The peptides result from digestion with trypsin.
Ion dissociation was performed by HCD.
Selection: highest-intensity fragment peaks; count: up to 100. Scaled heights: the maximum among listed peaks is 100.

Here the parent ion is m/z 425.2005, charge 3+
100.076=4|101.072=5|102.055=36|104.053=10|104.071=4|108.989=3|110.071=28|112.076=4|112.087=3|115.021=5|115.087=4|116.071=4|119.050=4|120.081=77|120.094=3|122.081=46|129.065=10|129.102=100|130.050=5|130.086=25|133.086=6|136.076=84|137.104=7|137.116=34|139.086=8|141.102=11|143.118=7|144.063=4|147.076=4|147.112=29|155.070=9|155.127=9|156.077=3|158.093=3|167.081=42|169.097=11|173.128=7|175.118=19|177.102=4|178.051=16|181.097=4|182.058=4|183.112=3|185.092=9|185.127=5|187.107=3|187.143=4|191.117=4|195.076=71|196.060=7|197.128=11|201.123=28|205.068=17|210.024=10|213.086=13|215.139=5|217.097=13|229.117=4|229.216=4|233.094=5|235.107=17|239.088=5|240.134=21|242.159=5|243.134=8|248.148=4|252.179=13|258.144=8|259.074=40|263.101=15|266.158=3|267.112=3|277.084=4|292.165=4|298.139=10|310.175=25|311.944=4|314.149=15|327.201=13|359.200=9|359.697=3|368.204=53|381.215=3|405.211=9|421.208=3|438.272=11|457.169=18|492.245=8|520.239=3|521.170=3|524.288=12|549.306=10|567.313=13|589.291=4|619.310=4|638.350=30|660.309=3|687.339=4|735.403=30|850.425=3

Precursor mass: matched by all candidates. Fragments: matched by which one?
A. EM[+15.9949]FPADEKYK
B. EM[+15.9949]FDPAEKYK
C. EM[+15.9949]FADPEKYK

(B)

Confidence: near certain, 99%
What each peak is: 129.102 (y1-H2O), 136.076 (Imm-Y), 120.081 (Imm-F), 368.204 (y6^2+), 259.074 (b2-H2O), 102.055 (a1), 638.350 (y5), 735.403 (y6), 147.112 (y1), 310.175 (y2), 130.086 (y1-NH3), 213.086 (b2-CH4SO), 567.313 (y4), 438.272 (y3), 298.139 (internal-PAE), 549.306 (y4-H2O), 104.053 (Imm-M), 359.200 (y6-H2O^2+), 492.245 (internal-AEKY), 292.165 (y2-H2O), 147.076 (y2-NH3^2+), 277.084 (b2), 850.425 (y7), 421.208 (internal-EKY), 521.170 (b4-H2O)